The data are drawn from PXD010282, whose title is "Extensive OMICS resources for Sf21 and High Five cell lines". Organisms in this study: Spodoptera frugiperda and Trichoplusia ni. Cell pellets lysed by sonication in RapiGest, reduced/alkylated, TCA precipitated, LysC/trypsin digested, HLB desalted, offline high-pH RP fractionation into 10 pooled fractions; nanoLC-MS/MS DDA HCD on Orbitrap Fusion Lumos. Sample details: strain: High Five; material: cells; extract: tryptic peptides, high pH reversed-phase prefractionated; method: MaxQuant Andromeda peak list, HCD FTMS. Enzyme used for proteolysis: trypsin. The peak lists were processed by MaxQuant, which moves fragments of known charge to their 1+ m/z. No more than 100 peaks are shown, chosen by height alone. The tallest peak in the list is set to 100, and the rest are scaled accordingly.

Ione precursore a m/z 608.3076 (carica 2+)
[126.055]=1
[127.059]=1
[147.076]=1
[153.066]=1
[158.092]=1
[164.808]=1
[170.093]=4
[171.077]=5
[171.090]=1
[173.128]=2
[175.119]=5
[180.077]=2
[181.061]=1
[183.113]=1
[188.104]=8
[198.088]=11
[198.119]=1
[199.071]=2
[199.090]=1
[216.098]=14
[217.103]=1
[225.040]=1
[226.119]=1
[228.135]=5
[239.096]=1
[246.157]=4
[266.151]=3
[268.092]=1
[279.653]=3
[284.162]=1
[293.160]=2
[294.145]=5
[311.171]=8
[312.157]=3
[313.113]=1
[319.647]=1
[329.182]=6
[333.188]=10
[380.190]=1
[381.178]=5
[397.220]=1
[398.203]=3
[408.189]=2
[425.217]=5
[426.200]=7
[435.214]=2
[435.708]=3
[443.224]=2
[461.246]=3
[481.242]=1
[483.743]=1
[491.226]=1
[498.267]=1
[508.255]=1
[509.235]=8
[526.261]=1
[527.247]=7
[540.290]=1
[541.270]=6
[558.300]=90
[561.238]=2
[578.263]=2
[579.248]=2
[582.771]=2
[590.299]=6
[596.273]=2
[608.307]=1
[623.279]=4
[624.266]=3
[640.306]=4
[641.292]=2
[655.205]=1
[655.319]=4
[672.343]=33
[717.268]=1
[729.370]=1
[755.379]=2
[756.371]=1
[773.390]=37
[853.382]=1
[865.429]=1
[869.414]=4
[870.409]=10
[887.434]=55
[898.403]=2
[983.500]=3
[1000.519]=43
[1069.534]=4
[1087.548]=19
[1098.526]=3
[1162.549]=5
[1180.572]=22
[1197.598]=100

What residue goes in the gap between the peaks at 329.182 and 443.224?
Observed 114.042, residue mass 114.043, matched to asparagine (N).

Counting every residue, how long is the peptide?
The peptide has 11 residues.

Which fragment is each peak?
158.092 (y1-NH3); 175.119 (y1); 188.104 (a2); 198.088 (b2-H2O); 199.071 (b2-NH3); 199.090 (b2-H2O 13C); 216.098 (b2); 217.103 (b2 13C); 226.119 (int. PQ); 228.135 (int. LN); 246.157 (y2); 279.653 (y5^2); 311.171 (b3-H2O); 312.157 (b3-NH3); 329.182 (b3); 333.188 (y3); 425.217 (b4-H2O); 426.200 (b4-NH3); 435.214 (y8-H2O^2); 435.708 (y8-NH3^2); 443.224 (b4); 461.246 (y4); 526.261 (b5-H2O); 527.247 (b5-NH3); 540.290 (y5-H2O); 541.270 (y5-NH3); 558.300 (y5); 608.307 (parent^2); 640.306 (b6-H2O); 641.292 (b6-NH3); 655.319 (y6-NH3); 672.343 (y6); 756.371 (y7-NH3); 773.390 (y7); 869.414 (y8-H2O); 870.409 (y8-NH3); 887.434 (y8); 983.500 (y9-NH3); 1000.519 (y9); 1069.534 (y10-H2O); 1087.548 (y10)

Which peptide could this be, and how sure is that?
QSLNTNPQSAR (prob. 0.99)

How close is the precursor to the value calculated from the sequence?
Calculation gives m/z 608.3075, hence an error of +0.2 ppm.

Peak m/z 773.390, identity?
mz=773.390; ion=y7; description=the last 7 residues (TNPQSAR), charge 1+

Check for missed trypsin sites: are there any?
Zero missed sites.

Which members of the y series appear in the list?
y1, y2, y3, y4, y5, y6, y7, y8, y9 and y10.